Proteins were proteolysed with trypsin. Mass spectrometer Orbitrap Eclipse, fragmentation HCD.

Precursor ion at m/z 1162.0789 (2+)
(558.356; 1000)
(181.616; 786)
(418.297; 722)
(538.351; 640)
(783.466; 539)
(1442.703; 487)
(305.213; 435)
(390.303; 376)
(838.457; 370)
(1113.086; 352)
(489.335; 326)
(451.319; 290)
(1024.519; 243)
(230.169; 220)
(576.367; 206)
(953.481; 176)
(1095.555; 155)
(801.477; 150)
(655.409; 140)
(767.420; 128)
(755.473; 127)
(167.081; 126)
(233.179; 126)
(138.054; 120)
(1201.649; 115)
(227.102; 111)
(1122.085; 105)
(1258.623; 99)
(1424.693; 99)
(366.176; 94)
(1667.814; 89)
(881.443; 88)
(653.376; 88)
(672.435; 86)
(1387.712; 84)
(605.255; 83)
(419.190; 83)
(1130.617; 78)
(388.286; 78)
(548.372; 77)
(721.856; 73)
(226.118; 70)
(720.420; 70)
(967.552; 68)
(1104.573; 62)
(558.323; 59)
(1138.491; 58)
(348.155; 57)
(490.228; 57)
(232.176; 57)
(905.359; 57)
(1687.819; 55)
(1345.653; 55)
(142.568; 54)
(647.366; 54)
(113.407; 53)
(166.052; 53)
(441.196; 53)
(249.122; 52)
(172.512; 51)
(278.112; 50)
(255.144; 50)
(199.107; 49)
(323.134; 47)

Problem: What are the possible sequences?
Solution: [+304.2071]-LAS[+79.9663]PQPSYAADANDSK[+304.2071]
How sure: 99%

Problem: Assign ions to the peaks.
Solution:
226.118	int(PQ)
305.213	tag ion
348.155	int(PSY)
390.303	a1
418.297	b1
419.190	int(PSYA)
451.319	y1
489.335	b2
490.228	int(PSYAA)
538.351	y2
558.356	b3-H3PO4
605.255	int(PSYAAD)
653.376	y3
655.409	b4-H3PO4
721.856	y11++
767.420	y4
783.466	b5-H3PO4
838.457	y5
881.443	b5
953.481	y6
967.552	b7-H3PO4
1024.519	y7
1095.555	y8
1113.086	precursor-H3PO4++
1130.617	b8-H3PO4
1201.649	b9-H3PO4
1258.623	y9
1345.653	y10
1387.712	b11-H3PO4
1424.693	y11-H2O
1442.703	y11
1667.814	y13
1687.819	b14-H3PO4

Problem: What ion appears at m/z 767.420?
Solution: m/z 767.420: y4, the last 4 residues (NDSK), charge 1+.

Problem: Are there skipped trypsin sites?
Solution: No, none.